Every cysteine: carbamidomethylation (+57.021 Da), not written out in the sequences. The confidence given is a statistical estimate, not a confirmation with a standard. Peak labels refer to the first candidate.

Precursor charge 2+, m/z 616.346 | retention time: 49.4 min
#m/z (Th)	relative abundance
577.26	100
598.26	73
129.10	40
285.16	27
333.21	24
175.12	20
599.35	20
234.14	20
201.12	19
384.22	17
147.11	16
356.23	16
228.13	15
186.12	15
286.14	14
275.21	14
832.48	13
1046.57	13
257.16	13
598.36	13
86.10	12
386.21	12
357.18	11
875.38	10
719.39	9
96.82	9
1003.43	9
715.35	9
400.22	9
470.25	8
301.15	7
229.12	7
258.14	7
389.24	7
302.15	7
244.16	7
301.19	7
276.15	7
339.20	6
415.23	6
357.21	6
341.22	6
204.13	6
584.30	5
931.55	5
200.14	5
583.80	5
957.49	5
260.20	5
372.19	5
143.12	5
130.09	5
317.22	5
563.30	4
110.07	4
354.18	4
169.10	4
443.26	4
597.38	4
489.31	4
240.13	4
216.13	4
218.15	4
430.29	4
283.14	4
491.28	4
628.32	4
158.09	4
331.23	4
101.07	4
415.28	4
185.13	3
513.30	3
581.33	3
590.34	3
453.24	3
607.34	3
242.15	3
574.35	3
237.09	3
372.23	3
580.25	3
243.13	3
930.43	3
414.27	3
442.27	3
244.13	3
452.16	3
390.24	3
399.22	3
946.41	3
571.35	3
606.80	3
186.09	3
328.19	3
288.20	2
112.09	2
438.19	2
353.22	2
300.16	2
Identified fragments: [(147.11, "y1"), (275.21, "y2"), (390.24, "y3"), (491.28, "y4"), (590.34, "y5"), (719.39, "y6"), (832.48, "y7"), (931.55, "y8"), (1046.57, "y9"), (186.12, "b2"), (301.15, "b3"), (400.22, "b4"), (513.30, "b5"), (257.16, "b5^2"), (957.49, "b9"), (129.10, "y1-H2O"), (130.09, "y1-NH3"), (372.23, "y3-H2O"), (169.10, "b2-NH3"), (283.14, "b3-H2O"), (607.34, "prec-H2O^2"), (86.10, "immonium L/I")]
Potential peptides:
  GKDVIEVTDKK (confident)
Mods: none
Elemental formula: C53H94N14O19
Share of listed intensity explained: 23%
Bond coverage: 9 of 10
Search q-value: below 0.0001

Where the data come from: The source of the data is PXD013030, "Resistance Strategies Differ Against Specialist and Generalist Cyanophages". The sample: organism: Synechococcus; treatment: cyanophage infection. Proteolytic enzyme: trypsin. Instrument and fragmentation method: Q Exactive, HCD.